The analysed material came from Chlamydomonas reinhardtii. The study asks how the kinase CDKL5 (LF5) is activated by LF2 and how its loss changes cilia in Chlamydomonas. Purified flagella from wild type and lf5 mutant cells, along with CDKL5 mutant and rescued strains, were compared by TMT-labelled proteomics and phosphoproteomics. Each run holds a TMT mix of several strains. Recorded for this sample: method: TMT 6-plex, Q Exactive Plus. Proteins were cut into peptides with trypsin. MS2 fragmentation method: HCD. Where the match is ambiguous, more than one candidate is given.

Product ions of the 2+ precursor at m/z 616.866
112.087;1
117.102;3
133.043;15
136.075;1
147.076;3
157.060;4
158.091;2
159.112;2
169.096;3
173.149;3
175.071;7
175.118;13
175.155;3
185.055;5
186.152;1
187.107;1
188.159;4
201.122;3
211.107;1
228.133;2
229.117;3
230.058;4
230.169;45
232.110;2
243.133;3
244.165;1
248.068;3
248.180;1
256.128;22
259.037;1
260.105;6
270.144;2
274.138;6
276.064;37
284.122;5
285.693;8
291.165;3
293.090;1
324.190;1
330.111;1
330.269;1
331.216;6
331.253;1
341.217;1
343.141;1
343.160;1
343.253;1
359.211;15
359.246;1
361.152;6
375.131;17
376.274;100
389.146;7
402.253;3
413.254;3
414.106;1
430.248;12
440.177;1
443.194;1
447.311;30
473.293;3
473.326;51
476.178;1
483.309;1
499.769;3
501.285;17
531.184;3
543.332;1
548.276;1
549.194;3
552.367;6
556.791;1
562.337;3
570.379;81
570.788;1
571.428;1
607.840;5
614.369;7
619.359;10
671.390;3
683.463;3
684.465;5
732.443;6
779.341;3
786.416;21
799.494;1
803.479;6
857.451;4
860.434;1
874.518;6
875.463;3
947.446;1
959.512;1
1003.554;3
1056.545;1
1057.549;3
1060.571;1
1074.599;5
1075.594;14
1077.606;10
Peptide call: (tmt)-EAALGDAK(tmt)
Posterior probability: 0.99
PTMs: a TMT 6/10/11-plex tag on the N-terminus and a TMT 6/10/11-plex tag on K8
Monoisotopic mass: 1231.7178 Da
Intensity explained: 40%
Backbone bonds with an ion: 7 of 7
From protein: Uncharacterized protein (CHLRE_12g555950v5, A0A2K3D5V4)
Location: 4295-4302
Protein's organism: Chlamydomonas reinhardtii
What each peak is: whole tag 230.17 | a1 331.22 | b1 359.21 | y1-NH3 359.25 | y1 376.27 | a2 402.25 | b2 430.25 | y2 447.31 | a3 473.29 | b3 501.29 | y3 562.34 | b4 614.37 | y4 619.36 | b5 671.39 | y5 732.44 | b6 786.42 | y6 803.48 | b7 857.45 | y7 874.52